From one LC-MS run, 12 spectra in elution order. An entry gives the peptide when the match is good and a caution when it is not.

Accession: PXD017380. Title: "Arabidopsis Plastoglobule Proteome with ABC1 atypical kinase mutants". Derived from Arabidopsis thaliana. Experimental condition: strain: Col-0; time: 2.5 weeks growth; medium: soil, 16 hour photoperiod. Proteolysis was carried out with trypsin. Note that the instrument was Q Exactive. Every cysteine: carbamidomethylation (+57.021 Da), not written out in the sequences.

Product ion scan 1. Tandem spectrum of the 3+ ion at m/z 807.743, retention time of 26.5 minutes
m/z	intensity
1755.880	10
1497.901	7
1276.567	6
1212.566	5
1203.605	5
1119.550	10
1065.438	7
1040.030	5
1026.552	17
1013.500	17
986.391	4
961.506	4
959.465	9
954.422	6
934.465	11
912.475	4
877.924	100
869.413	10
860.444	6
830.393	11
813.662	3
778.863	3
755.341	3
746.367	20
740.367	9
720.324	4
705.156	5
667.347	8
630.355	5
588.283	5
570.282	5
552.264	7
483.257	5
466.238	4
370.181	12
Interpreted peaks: 630.355 y6, 860.444 y8, 961.506 y9, 1203.605 y11, 778.863 y14^2+, 877.924 y16^2+, 934.465 y17^2+, 1013.500 y19^2+, 746.367 y21^3+, 483.257 b5, 869.413 y16-17^2+, 466.238 b5-17
ID: ALPNSAIPTSEHNQTTEANQAVK, fairly confident
Mods: none | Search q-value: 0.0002

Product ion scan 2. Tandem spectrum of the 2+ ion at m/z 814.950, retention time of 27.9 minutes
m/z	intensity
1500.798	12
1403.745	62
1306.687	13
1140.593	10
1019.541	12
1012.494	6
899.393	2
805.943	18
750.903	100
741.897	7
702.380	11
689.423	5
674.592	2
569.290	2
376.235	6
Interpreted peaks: 689.423 y7, 1019.541 y10, 1306.687 y13, 1403.745 y14, 702.380 y14^2+, 1500.798 y15, 750.903 y15^2+, 1140.593 b11, 741.897 b15^2+, 805.943 precursor-18^2+
ID: KPPSSISNESLLASAK, fairly confident
Mods: none | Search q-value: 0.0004

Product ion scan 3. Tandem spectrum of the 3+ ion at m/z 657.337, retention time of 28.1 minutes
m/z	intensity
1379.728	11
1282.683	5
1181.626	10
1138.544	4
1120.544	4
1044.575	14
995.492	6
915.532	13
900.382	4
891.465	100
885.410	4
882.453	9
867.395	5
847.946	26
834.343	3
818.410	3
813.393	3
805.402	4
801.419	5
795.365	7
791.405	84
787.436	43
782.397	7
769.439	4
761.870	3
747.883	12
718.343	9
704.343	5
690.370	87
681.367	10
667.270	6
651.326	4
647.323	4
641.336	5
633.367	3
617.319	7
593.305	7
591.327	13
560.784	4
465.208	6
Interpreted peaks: 801.419 y7, 593.305 y11^2+, 882.453 b8, 1282.683 b12, 1379.728 b13, 651.326 precursor-18^3+
ID: VEPITNMPLSSIPDSVDR, fairly confident
Mods: none | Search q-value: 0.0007 | Protein's organism: Arabidopsis thaliana

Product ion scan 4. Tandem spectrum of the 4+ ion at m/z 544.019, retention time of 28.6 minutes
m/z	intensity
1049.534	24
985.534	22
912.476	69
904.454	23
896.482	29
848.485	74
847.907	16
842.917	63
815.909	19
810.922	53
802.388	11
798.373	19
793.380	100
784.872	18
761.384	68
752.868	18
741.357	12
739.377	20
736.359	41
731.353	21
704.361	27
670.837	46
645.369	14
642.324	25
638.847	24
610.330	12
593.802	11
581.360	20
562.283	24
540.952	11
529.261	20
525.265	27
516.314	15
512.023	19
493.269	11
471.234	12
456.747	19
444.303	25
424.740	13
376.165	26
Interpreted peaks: 581.360 y5, 912.476 y8, 456.747 y8^2+, 1049.534 y9, 525.265 y9^2+, 593.802 y10^2+, 642.324 y11^2+, 670.837 y12^2+, 736.359 y13^2+, 793.380 y14^2+, 529.261 y14^3+, 842.917 y15^2+, 562.283 y15^3+, 424.740 y8-64^2+, 985.534 y9-64, 493.269 y9-64^2+, 610.330 y11-64^2+, 704.361 y13-64^2+, 761.384 y14-64^2+, 784.872 y14-17^2+, 471.234 b4-18
ID: DLM[Oxidation]IVNMGPHHPSM[Oxidation]HGVLR, confident
Mods: oxidation on M3 and oxidation on M14 | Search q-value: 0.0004 | Protein's organism: Arabidopsis thaliana

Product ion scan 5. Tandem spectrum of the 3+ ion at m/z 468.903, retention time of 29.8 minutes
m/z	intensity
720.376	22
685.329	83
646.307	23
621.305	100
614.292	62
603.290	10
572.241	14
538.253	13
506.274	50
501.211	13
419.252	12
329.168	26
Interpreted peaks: 506.274 y4, 621.305 y5, 720.376 y6, 646.307 y11^2+, 614.292 b5, 685.329 b6, 603.290 y5-18, 501.211 internal-DRND
ID: IDRNDAVDSMLR, fairly confident
Mods: none | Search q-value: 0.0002

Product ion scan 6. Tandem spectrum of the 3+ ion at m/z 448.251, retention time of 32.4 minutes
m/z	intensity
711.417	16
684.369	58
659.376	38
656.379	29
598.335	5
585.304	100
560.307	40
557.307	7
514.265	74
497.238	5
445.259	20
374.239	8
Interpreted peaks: 374.239 y3, 560.307 y5, 659.376 y6, 514.265 b4, 585.304 b5, 684.369 b6, 497.238 b4-17, 557.307 a5, 656.379 a6
ID: RIEDAVVDALNK, fairly confident
Mods: none | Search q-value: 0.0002

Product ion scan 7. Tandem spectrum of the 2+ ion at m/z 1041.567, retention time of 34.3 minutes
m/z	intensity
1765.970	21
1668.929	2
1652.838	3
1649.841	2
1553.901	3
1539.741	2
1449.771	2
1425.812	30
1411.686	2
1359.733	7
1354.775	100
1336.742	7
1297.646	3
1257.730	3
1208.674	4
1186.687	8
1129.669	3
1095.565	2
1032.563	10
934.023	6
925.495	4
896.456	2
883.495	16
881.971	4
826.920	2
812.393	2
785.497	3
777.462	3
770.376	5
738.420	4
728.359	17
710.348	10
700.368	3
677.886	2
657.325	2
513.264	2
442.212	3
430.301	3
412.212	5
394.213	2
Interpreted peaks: 430.301 y4, 785.497 y7, 1129.669 y11, 1186.687 y12, 1257.730 y13, 1354.775 y14, 677.886 y14^2+, 1425.812 y15, 1553.901 y16, 777.462 y16^2+, 1668.929 y17, 1765.970 y18, 883.495 y18^2+, 934.023 y19^2+, 657.325 b6, 728.359 b7, 896.456 b9, 1297.646 b14, 1411.686 b15, 1539.741 b16, 770.376 b16^2+, 1652.838 b17, 826.920 b17^2+, 1336.742 y14-18, 925.495 y19-17^2+, 710.348 b7-18, 700.368 a7, 1032.563 precursor-18^2+
ID: SQTPDKAPAGGSSINQLLGIK, confident
Mods: none | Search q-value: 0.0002

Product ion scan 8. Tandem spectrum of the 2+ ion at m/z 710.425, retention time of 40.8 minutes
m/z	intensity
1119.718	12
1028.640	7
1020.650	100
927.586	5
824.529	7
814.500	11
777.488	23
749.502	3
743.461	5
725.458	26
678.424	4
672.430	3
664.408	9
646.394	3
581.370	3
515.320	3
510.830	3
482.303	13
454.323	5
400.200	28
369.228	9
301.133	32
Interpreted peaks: 515.320 y5, 725.458 y7, 824.529 y8, 1020.650 y10, 510.830 y10^2+, 1119.718 y11, 301.133 b2, 400.200 b3, 482.303 internal-PLSAL
ID: NWVPVVPLSALPK, fairly confident
Mods: none | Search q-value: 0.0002

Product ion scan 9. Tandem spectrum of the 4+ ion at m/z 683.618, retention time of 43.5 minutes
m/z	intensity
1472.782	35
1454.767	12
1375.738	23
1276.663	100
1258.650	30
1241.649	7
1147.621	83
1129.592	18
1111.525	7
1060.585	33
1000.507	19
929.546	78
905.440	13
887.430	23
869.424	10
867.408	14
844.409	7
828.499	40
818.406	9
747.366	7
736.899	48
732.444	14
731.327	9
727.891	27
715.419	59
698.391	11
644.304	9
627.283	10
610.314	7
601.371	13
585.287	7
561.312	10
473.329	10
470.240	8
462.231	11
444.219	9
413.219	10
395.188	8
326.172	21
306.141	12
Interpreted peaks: 601.371 y5, 715.419 y6, 828.499 y7, 929.546 y8, 1060.585 y9, 1147.621 y10, 1276.663 y11, 1375.738 y12, 1472.782 y13, 736.899 y13^2+, 462.231 b5, 561.312 b6, 747.366 b8, 818.406 b9, 905.440 b10, 698.391 y6-17, 1129.592 y10-18, 1258.650 y11-18, 1454.767 y13-18, 727.891 y13-18^2+, 444.219 b5-18, 887.430 b10-18, 1000.507 b11-18, 1241.649 b14-18, 326.172 internal-PVE, 470.240 internal-NQQV
ID: GVSFAVADASILGAPVESMTLNQQVVK, confident
Mods: none | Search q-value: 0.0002

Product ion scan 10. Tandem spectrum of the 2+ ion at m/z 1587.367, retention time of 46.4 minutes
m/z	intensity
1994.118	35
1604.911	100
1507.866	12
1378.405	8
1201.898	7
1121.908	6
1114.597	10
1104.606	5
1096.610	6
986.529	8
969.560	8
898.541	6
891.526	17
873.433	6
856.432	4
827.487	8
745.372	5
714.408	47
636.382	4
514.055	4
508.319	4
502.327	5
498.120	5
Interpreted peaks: 502.327 y4, 714.408 y6, 827.487 y7, 898.541 y8, 969.560 y9, 1507.866 y14, 1604.911 y15, 873.433 b8, 986.529 b9, 1114.597 b10, 856.432 b8-17
ID: VLQAAQDFLQINNNPPTVIQAAIPDILEK, fairly confident
Mods: none | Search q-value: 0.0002

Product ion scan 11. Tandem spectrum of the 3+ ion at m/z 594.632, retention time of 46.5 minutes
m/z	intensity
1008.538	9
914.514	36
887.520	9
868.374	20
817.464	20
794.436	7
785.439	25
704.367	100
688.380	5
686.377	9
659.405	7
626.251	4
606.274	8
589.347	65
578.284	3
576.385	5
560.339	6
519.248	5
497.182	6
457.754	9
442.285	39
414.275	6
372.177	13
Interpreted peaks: 442.285 y4, 589.347 y5, 704.367 y6, 817.464 y7, 914.514 y8, 457.754 y8^2+, 372.177 b3, 519.248 b4, 606.274 b5, 868.374 b7, 578.284 a5
ID: IEEFSFDPLDFGIPR, confident
Mods: none | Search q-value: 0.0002

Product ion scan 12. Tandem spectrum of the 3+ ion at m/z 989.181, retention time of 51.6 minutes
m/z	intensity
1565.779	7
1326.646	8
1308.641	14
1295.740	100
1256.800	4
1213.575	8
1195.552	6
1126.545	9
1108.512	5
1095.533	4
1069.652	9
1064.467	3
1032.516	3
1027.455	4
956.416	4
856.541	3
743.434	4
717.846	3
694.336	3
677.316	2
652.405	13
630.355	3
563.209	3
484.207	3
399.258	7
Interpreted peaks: 630.355 y5, 743.434 y6, 856.541 y7, 1069.652 y10, 1295.740 y12
ID: ADDCIGPEVETLVASLPEGGVLLLENVR, tentative